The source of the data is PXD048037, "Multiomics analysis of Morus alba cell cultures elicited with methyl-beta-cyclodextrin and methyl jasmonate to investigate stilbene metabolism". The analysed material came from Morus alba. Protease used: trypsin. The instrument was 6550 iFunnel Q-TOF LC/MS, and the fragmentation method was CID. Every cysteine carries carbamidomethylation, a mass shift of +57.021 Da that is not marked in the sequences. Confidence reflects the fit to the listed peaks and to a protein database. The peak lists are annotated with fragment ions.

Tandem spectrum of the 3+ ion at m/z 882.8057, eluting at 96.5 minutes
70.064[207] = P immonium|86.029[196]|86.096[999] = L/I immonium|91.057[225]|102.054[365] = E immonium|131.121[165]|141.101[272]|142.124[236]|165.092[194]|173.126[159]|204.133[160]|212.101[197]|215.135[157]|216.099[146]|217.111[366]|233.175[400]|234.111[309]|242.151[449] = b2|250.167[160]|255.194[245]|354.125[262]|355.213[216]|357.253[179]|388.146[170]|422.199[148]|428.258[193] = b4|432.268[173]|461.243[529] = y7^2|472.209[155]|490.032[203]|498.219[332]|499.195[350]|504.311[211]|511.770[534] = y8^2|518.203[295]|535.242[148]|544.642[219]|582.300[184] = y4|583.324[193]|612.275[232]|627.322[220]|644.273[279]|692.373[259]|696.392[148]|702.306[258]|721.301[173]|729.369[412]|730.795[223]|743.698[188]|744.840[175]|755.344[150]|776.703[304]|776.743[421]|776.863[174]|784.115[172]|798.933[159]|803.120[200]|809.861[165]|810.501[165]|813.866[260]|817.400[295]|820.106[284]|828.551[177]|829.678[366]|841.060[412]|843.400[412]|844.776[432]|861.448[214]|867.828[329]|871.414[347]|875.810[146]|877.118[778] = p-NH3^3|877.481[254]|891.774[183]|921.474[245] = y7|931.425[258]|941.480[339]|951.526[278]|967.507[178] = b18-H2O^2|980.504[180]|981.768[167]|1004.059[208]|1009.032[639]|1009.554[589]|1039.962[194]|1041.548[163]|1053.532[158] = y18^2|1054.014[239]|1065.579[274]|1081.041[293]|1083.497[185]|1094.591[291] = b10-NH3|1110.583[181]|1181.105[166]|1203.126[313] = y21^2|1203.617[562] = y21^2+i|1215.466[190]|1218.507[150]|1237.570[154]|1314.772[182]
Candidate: LQSVLDVMKPEDVGLTPELPYFR
Estimated confidence: strong, 90%
Elemental formula: C121H192N28O36S
Calculated monoisotopic mass: 2645.3775 Da
Mass error: +6.7 ppm
Matched intensity: 23%
Bonds covered: 6 of 22
Protein: cysteine dioxygenase (L484_001946, W9SHQ8)
Residues: 69-91
Residues whose order the peaks leave open: L1-Q2, S3-V4, D6-L15, P17-L19, P20-R23